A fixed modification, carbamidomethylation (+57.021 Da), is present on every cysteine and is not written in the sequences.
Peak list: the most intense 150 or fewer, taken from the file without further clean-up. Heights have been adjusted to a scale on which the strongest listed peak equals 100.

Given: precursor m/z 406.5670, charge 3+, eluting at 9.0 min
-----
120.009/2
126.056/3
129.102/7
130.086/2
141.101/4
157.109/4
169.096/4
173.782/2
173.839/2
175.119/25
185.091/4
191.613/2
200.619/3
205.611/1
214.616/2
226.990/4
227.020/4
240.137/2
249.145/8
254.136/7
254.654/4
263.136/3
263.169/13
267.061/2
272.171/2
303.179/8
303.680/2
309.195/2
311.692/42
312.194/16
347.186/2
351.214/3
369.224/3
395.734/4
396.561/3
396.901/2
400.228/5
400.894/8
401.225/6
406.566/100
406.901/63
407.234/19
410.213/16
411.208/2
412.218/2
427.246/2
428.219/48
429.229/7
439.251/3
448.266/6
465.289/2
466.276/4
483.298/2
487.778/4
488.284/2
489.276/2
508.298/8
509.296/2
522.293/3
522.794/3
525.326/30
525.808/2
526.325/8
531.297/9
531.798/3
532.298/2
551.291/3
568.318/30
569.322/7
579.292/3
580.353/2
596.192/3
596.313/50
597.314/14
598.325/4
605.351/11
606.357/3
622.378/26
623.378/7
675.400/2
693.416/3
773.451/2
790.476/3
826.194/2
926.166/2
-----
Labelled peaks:
int. PA-CO	141.101
y1-H2O+	157.109
int. PA	169.096
y1+	175.119
int. SP	185.091
b4-H2O++	205.611
b4++	214.616
b5-H2O++	254.136
y4-NH3++	254.654
y4++	263.169
y5-NH3++	303.179
y5-NH3++ isotope	303.680
y5++	311.692
y5++ isotope	312.194
b7++	347.186
int. PPR	351.214
y7++	395.734
a4+	400.228
precursor-NH3+++	400.894
precursor-NH3+++ isotope	401.225
precursor+++	406.566
precursor+++ isotope	406.901
precursor+++ 2nd isotope	407.234
b4-H2O+	410.213
b4+	428.219
y8++	439.251
int. PPPR	448.266
y9++	487.778
y9++ isotope	488.284
y4-NH3+	508.298
b10++	522.293
b10++ isotope	522.794
y4+	525.326
y4+ isotope	526.325
y10++	531.297
y10++ isotope	531.798
y10++ 2nd isotope	532.298
a6+	568.318
a6+ isotope	569.322
b6-NH3+	579.292
b6+	596.313
b6+ isotope	597.314
y5-NH3+	605.351
y5-NH3+ isotope	606.357
y5+	622.378
y5+ isotope	623.378
y6+	693.416
y7-NH3+	773.451
y7+	790.476
Candidate sequences:
1) RSPSPAPPPRR, probability 99%
PTMs: none
Calculated monoisotopic mass: 1216.6789 Da
Precursor mass error: +0.2 ppm
Share of listed intensity explained: 86%
Cleavages seen: 8 of 10
Protein: Serine/arginine repetitive matrix protein 1 (SRRM1, Q8IYB3)
Observed mass: 1216.679 Da

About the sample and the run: Organism: Homo sapiens. Sample details: treatment: bait: KAT6A-P300 fusion. Digested with trypsin. Instrument: Orbitrap Exploris 480; fragmentation: HCD.